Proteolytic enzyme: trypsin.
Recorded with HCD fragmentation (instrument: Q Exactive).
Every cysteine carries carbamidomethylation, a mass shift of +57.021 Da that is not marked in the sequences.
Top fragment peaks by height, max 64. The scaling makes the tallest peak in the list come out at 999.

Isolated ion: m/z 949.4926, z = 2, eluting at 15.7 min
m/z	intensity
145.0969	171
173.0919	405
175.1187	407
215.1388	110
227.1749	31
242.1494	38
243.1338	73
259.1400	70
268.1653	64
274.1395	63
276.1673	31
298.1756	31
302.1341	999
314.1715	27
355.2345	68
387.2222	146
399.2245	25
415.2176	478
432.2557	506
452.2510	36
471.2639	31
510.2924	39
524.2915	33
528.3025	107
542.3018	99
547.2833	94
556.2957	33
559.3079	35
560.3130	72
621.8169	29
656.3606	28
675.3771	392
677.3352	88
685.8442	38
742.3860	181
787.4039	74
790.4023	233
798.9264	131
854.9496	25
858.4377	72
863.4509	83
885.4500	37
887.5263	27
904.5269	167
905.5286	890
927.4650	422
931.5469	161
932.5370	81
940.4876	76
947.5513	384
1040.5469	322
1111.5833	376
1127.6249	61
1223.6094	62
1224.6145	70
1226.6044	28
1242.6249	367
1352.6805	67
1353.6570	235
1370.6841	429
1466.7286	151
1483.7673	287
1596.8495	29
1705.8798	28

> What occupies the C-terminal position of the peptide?
Lysine [K].

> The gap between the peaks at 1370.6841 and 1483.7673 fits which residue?
The peaks are 113.0832 apart, matching leucine or isoleucine (L/I) with residue mass 113.0841.

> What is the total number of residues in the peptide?
Peptide length = 16 residues.

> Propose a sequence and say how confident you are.
TAEIIQMALHDKDREK
Estimated confidence: confident
Also possible: none in contention

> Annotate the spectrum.
432.2557 is y3+, 547.2833 is y4+, 675.3771 is y5+, 790.4023 is y6+, 927.4650 is y7+, 1040.5469 is y8+, 1111.5833 is y9+, 556.2957 is y9++, 1242.6249 is y10+, 621.8169 is y10++, 1370.6841 is y11+, 685.8442 is y11++, 1483.7673 is y12+, 742.3860 is y12++, 1596.8495 is y13+, 798.9264 is y13++, 863.4509 is y14++, 173.0919 is b2+, 302.1341 is b3+, 415.2176 is b4+, 528.3025 is b5+, 656.3606 is b6+, 787.4039 is b7+, 858.4377 is b8+, 1223.6094 is b11+, 1466.7286 is b13+, 1224.6145 is y10-H2O+, 1352.6805 is y11-H2O+, 1353.6570 is y11-NH3+, 677.3352 is y11-NH3++, 510.2924 is b5-H2O+, 145.0969 is a2+, 274.1395 is a3+, 387.2222 is a4+, 940.4876 is p-H2O++, 215.1388 is internal EI-CO, 227.1749 is internal II, 242.1494 is internal IQ, 243.1338 is internal EI, 314.1715 is internal AEI, 355.2345 is internal IIQ

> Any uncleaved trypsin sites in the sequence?
2: after K12 and R14.

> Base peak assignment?
You are looking at b3+ at m/z 302.1341, which corresponds to the first 3 residues (TAE), charge 1+.

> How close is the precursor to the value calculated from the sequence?
Theory gives m/z 949.4936; the error is then -1.1 ppm.